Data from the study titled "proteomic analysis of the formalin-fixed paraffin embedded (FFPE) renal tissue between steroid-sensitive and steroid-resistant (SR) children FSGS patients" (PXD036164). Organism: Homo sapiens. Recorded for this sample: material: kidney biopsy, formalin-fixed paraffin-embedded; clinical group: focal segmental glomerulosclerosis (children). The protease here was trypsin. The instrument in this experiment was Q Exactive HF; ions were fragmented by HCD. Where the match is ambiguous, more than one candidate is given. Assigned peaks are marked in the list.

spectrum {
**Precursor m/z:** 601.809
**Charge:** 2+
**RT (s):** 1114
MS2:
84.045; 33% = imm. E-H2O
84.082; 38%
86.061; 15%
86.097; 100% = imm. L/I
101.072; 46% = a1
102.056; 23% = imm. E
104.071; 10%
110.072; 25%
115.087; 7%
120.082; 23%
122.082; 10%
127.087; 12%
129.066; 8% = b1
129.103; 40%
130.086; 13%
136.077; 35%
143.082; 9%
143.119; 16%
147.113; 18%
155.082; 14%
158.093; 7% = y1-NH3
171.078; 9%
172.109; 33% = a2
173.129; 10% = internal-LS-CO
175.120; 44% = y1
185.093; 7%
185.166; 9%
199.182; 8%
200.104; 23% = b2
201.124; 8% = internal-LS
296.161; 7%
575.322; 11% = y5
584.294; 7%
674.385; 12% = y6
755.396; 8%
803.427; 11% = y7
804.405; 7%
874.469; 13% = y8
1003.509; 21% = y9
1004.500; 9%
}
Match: (cam)-AAEAEVELSAR (75%) or another sequence or form (25%)